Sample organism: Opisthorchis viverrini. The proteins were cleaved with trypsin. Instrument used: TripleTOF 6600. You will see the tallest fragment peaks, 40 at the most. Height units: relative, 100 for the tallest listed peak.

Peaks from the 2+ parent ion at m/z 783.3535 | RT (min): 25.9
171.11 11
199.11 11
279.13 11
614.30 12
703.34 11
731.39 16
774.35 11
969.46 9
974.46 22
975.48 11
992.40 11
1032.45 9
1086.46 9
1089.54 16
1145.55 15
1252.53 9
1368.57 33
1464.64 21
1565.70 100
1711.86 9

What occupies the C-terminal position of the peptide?
Lysine, K.

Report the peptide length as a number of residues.
It has 13 residues.

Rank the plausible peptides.
TPDYDSAIEYYTK, probability 99%

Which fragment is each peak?
703.34 y5
974.46 y8
1089.54 y9
1252.53 y10
1464.64 y12
199.11 b2
992.40 b9
171.11 a2
774.35 precursor-H2O^2
1565.70 precursor

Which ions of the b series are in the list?
b2 and b9.

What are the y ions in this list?
y5, y8, y9, y10 and y12.